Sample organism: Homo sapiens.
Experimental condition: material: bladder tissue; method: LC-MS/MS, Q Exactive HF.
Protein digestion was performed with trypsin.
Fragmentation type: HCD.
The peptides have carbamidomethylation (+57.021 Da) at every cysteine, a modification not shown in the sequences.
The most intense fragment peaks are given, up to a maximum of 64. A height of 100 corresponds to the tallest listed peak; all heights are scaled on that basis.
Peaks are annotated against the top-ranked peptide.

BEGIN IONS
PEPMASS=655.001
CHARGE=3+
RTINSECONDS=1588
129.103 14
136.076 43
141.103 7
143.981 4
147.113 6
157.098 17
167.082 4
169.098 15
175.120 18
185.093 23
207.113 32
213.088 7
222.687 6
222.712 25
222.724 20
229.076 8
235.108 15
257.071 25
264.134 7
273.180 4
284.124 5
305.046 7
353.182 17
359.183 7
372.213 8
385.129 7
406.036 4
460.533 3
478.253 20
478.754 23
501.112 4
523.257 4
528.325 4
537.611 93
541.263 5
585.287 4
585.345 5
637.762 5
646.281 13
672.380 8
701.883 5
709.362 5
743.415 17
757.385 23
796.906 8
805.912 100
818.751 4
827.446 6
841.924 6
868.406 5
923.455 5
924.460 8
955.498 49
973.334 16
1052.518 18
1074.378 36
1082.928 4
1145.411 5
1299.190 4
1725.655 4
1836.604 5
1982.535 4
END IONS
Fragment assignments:
175.120 → y1
528.325 → y4
585.345 → y5
672.380 → y6
743.415 → y7
372.213 → y7++
955.498 → y9
478.253 → y9++
757.385 → y15++
805.912 → y16++
185.093 → b2
353.182 → b4
796.906 → y16-H2O++
924.460 → y19-H2O++
167.082 → b2-H2O
264.134 → b3-H2O
157.098 → a2
284.124 → internal APD
585.287 → internal PPSTTT
478.754 → y9++ 13C
Best hit: PSPAPPSTTTAPDASGPQKR - fairly confident, 90%
PTMs: none; Theoretical neutral mass: 1961.9807 Da; Backbone bonds with an ion: 9 of 19